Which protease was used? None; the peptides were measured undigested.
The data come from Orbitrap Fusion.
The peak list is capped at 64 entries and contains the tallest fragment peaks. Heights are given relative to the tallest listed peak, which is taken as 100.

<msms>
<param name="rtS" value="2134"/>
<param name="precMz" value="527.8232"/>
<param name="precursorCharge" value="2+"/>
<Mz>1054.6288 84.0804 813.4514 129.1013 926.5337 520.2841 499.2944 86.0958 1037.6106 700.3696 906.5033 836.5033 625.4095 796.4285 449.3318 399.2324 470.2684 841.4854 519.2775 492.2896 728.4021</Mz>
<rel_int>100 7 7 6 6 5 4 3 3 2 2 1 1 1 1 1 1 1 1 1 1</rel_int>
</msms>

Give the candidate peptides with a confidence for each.
KLIRNPNSL, 99%

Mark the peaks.
imm K-NH3 (84.08); imm L/I (86.10); b5 (625.41); y6 (700.37); y7-NH3 (796.43); y7 (813.45); b7 (836.50); b8-NH3 (906.50); y8 (926.53); p (1054.63)

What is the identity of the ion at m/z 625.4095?
That peak, m/z 625.4095, is b5: the first 5 residues (KLIRN), charge 1+.

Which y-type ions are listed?
y6, y7 and y8.

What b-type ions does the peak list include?
b5 and b7.

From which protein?
Ephrin type-A receptor 4 (EPHA4, P54764), residues 880 to 888.